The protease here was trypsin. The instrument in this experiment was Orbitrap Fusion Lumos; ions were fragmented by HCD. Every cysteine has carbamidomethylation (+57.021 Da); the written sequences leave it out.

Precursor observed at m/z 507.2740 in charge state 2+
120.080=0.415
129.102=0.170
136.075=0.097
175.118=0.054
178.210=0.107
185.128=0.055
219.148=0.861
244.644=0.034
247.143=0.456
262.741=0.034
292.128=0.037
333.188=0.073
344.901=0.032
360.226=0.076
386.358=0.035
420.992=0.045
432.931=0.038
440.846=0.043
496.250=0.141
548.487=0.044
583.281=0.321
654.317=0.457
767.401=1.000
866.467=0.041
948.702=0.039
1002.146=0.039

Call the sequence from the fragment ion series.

In neutral form, the 2+ precursor at m/z 507.2740 has a mass of 1012.533 Da.

y ions, from the C-terminus, starting at water plus a proton (19.018):
y1 175.118: +156.100 = R
y3 333.188: +158.070 = tentatively A + S, or G + T, order unknown
y4 496.250: +163.062 = Y
y5 583.281: +87.031 = S
y6 654.317: +71.036 = A
y7 767.401: +113.084 = L/I
y8 866.467: +99.066 = V
MH+ exceeds the last y ion by 147.07, corresponding to F

Starting from a proton (1.007), the b series reads from the N-terminus:
b2 247.143: +246.136 = tentatively F + V, order unknown
b3 360.226: +113.083 = L/I

Sequence with mass gaps: FVLASY[gap 158.070]R. I and L are not distinguished.

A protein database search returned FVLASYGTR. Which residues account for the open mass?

158.070: GT, 158.069 by calculation
Whole peptide: calculated 1012.534 Da, measured 1012.533.

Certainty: 0.99
Fragment matches:
767.401 → y7
219.148 → a2
654.317 → y6
247.143 → b2
120.080 → Imm-F
583.281 → y5
496.250 → y4
136.075 → Imm-Y
360.226 → b3
333.188 → y3
185.128 → internal-LA
175.118 → y1
866.467 → y8